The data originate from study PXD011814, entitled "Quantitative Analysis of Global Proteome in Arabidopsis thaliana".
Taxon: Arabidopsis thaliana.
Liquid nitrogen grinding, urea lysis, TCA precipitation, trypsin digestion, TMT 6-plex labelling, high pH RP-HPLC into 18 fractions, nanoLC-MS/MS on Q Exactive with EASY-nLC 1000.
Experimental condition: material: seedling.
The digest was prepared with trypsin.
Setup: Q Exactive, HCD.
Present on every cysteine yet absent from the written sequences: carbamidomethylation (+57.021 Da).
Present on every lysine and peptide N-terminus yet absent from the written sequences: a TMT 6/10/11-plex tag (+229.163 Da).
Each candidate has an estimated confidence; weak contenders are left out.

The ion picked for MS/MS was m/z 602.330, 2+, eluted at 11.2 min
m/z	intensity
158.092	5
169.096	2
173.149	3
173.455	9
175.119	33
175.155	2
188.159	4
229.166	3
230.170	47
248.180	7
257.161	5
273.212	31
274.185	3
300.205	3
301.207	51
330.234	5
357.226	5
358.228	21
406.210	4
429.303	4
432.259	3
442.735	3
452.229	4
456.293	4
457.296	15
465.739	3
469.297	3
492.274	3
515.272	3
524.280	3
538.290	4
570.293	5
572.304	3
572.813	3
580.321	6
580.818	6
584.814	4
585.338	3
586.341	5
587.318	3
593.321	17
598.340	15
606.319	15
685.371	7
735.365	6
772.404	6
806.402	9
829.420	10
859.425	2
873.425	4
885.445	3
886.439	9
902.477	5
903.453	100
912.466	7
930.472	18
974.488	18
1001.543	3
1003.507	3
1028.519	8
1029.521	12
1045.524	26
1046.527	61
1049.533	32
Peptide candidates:
  APAESSGTVR (99%)
Modifications: only the fixed ones | Elemental formula: C47[13C]4H87N14[15N]O18 | Intensity explained: 56% | Cleavages seen: 9 of 9 | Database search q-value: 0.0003 | Precursor neutral mass: 1202.645 Da | Stretches of unproven order: none
Fragment assignments:
158.092	5	y1-NH3
169.096	2	internal-PA
173.149	3	?
173.455	9	?
175.119	33	y1
175.155	2	?
188.159	4	?
229.166	3	?
230.170	47	whole tag
248.180	7	?
257.161	5	y2-NH3
273.212	31	a1
274.185	3	y2
300.205	3	?
301.207	51	b1
330.234	5	?
357.226	5	y3-H2O
358.228	21	?
406.210	4	?
429.303	4	?
432.259	3	y4
442.735	3	?
452.229	4	y9^2
456.293	4	?
457.296	15	?
465.739	3	?
469.297	3	b3
492.274	3	?
515.272	3	?
524.280	3	?
538.290	4	?
570.293	5	?
572.304	3	?
572.813	3	?
580.321	6	?
580.818	6	?
584.814	4	?
585.338	3	?
586.341	5	?
587.318	3	?
593.321	17	precursor-H2O^2
598.340	15	b4
606.319	15	y6
685.371	7	b5
735.365	6	y7
772.404	6	b6
806.402	9	y8
829.420	10	b7
859.425	2	?
873.425	4	?
885.445	3	y9-H2O
886.439	9	?
902.477	5	a8
903.453	100	y9
912.466	7	b8-H2O
930.472	18	b8
974.488	18	?
1001.543	3	?
1003.507	3	?
1028.519	8	?
1029.521	12	?
1045.524	26	?
1046.527	61	?
1049.533	32	?